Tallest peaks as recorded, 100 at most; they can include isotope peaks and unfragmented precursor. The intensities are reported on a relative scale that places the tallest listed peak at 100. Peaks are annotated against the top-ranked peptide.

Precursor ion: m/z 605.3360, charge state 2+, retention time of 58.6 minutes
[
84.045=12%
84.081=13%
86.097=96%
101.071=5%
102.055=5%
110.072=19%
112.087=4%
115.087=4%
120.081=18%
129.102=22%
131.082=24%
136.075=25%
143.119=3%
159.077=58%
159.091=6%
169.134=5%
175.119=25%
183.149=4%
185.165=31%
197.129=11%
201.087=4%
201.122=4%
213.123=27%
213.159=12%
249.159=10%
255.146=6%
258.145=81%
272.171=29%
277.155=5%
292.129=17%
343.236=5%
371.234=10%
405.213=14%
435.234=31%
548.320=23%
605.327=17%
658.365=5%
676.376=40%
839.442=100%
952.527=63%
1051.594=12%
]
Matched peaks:
m/z 84.045: Imm-Q-NH3
m/z 86.097: Imm-L/I
m/z 101.071: Imm-Q
m/z 112.087: Imm-R-NH3
m/z 131.082: a2
m/z 136.075: Imm-Y
m/z 159.077: b2
m/z 175.119: y1
m/z 185.165: VI-CO internal
m/z 213.159: VI internal
m/z 249.159: IY-CO internal
m/z 255.146: y2-NH3
m/z 258.145: b3
m/z 272.171: y2
m/z 277.155: IY internal
m/z 292.129: YQ internal
m/z 343.236: a4
m/z 371.234: b4
m/z 405.213: IYQ internal
m/z 435.234: y3
m/z 548.320: y4
m/z 676.376: y5
m/z 839.442: y6
m/z 952.527: y7
m/z 1051.594: y8
Top hit: SAVIYQIYPR [99%]
Modifications: none | Formula: C57H88N14O15 | Precursor mass error: +1.7 ppm | Intensity explained: 82% | Precursor neutral mass: 1208.657 Da | Residues the ladder does not order: S1-A2

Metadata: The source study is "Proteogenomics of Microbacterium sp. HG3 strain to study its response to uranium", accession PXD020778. The sample originates from Microbacterium sp. The protease used was trypsin. Note that the instrument was Q Exactive HF.